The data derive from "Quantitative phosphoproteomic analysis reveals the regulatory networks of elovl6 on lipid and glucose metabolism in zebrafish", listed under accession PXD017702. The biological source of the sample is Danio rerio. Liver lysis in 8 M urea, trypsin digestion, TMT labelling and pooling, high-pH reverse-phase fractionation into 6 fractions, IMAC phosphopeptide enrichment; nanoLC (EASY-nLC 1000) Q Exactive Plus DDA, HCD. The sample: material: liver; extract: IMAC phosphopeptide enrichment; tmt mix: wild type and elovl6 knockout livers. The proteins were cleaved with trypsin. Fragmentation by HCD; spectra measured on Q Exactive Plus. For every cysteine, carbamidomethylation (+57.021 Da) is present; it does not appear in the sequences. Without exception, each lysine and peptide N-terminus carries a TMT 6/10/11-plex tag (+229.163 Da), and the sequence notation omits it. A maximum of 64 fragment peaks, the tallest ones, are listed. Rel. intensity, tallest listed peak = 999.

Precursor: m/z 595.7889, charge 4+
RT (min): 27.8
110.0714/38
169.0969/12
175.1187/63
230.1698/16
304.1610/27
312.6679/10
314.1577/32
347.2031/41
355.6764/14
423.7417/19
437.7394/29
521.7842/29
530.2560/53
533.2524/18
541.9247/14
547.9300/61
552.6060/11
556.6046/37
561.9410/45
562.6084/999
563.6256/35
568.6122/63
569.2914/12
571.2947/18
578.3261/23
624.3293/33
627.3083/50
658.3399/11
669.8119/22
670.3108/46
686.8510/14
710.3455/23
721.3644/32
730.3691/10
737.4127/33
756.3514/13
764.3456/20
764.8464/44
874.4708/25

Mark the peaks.
y1 (175.1187), y2 (304.1610), y4 (530.2560), y5 (627.3083), y5^2 (314.1577), b3 (624.3293), b3^2 (312.6679), b4 (737.4127), b5 (874.4708), b5^2 (437.7394), b7^2 (521.7842), b8^2 (578.3261), b9^2 (658.3399), b10^2 (686.8510), b11^2 (730.3691), y6-H3PO4 (710.3455), y6-H3PO4^2 (355.6764), b11-H2O^2 (721.3644), precursor-H3PO4^4 (571.2947), H immonium (110.0714), whole tag (230.1698)

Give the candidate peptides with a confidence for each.
EQHIHPALCGSLT(ph)PPEER
Probability correct: 95%

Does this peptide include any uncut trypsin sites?
Count: 0.

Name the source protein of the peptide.
TRAF-type zinc finger domain-containing protein 1 isoform X1 (trafd1, A0AC58JGW1), residues 123 to 140.